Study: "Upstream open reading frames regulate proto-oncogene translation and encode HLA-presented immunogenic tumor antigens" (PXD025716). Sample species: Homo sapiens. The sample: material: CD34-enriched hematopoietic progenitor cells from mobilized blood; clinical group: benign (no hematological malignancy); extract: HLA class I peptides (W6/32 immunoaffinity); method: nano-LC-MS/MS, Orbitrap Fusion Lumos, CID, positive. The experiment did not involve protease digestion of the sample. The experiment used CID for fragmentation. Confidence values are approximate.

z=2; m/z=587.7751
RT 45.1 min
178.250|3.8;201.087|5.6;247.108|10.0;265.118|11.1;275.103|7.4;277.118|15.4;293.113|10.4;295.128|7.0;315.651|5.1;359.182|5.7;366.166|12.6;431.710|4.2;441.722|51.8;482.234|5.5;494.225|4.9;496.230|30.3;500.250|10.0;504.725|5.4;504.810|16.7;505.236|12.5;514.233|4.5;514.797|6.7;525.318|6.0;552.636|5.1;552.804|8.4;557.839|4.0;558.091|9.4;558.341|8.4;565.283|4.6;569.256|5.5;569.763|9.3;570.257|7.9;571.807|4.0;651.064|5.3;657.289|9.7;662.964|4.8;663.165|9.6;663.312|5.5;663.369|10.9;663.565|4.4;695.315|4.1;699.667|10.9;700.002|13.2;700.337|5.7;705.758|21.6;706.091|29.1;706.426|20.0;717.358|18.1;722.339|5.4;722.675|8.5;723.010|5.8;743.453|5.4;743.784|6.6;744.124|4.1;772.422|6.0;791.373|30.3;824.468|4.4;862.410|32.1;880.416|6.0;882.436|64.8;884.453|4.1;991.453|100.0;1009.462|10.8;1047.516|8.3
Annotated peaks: y2 at 295.128; y3 at 366.166; y4 at 494.225; y5 at 657.289; y7 at 882.436; y7 2+ at 441.722; b2 at 293.113; b7 at 880.416; b8 at 1009.462; b8 2+ at 505.236; y2-H2O at 277.118; b2-H2O at 275.103; b4-H2O at 500.250; b5-H2O at 663.312; b6-H2O at 791.373; b7-H2O at 862.410; b7-H2O 2+ at 431.710; b8-H2O at 991.453; b8-H2O 2+ at 496.230; a2 at 265.118; internal-AE at 201.087; internal-PKYQAE at 717.358
Sequences that fit:
#1 EYPKYQAEF - confident, 99%
Mods: none
Formula: C56H75N11O17
Monoisotopic mass: 1173.5342 Da
Bonds covered: 6 of 8
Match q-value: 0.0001
Observed mass: 1173.536 Da
Stretches of unproven order: E1-Y2, P3-K4